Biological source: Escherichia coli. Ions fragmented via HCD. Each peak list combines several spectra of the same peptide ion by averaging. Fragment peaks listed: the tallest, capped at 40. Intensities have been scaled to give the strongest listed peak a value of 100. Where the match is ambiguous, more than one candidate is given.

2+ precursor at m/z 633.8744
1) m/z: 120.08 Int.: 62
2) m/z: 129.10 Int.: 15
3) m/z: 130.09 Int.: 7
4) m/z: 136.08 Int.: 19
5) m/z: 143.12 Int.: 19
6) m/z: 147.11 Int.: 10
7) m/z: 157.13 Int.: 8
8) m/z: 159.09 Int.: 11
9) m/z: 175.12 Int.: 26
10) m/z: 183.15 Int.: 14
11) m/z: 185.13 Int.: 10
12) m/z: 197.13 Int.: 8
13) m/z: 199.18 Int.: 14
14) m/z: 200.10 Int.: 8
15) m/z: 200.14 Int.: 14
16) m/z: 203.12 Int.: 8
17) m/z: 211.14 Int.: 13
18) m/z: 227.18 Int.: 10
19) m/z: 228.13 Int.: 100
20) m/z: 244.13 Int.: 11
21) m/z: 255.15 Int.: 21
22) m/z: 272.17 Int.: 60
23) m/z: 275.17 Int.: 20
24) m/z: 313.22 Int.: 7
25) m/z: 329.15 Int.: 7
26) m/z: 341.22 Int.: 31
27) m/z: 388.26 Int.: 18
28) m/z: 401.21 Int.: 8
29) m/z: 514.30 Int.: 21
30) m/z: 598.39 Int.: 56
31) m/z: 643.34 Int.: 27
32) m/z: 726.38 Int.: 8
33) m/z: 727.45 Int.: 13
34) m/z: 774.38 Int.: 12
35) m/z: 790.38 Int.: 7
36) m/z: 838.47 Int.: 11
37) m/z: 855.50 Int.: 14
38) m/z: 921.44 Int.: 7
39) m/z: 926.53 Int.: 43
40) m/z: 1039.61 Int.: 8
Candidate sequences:
* [+43.0058]-ALIAQEPLLGAK - 0.99
Modifications: carbamylation on the N-terminus
Chemical formula: C57H99N15O17
Source protein: Penicillin-binding protein activator LpoA (lpoA, P45464)
Position in protein: 157-168
Fragment ions:
- 147.11: y1
- 275.17: y3
- 388.26: y4
- 598.39: y6
- 855.50: y8
- 926.53: y9
- 1039.61: y10
- 228.13: b2
- 341.22: b3
- 129.10: y1-H2O
- 130.09: y1-NH3
- 838.47: y8-NH3
- 200.14: a2
- 313.22: a3
- 157.13: internal IA-CO
- 183.15: internal PL-CO
- 185.13: internal IA
- 199.18: internal LI-CO
- 200.10: internal AQ
- 211.14: internal PL
- 227.18: internal LI
- 329.15: internal AQE